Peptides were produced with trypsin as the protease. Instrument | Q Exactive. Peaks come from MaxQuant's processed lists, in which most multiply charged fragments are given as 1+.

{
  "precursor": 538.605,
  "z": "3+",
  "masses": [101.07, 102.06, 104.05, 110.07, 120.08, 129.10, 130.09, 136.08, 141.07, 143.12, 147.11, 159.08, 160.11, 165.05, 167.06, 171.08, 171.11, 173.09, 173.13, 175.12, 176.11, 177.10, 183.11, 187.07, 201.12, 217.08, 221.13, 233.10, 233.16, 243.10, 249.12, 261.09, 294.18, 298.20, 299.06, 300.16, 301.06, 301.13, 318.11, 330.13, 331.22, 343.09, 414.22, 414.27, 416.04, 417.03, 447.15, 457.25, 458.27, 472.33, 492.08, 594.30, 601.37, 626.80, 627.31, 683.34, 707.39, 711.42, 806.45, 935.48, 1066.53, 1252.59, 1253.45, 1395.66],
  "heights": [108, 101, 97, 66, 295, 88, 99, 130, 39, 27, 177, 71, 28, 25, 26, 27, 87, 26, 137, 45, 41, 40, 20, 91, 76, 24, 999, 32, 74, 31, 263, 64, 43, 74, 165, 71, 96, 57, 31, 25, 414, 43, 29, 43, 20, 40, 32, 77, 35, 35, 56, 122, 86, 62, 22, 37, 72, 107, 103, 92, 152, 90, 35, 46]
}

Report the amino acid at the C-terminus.
Residue: lysine (K).

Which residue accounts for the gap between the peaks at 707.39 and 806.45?
The gap amounts to 99.06; the matching residue is valine (V) at residue mass 99.07.

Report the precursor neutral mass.
A neutral mass of 1612.793 Da follows from (m/z − 1.00728) × 3.

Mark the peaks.
147.11 [y1 +K], 294.18 [y2 +F], 457.25 [y3 +Y], 594.30 [y4 +H], 707.39 [y5 +L], 806.45 [y6 +V], 935.48 [y7 +E], 1066.53 [y8 +M], 1252.59 [y10 +GE], 626.80 [y10^2], 683.34 [y11^2 +I], 249.12 [b2 +TF], 129.10 [y1-H2O], 130.09 [y1-NH3], 221.13 [a2], 143.12 [IG-CO internal], 159.08 [GE-CO internal], 171.11 [IG internal], 187.07 [GE internal], 233.10 [EM-CO internal], 261.09 [EM internal], 300.16 [IGE internal], 301.13 [HY internal], 318.11 [GEM internal], 447.15 [GEME internal], 102.06 [imm E], 104.05 [imm M], 110.07 [imm H], 120.08 [imm F], 136.08 [imm Y]

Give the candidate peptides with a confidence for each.
TFIGEMEVLHYFK (almost certain)

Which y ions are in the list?
y1, y2, y3, y4, y5, y6, y7, y8, y10 and y11.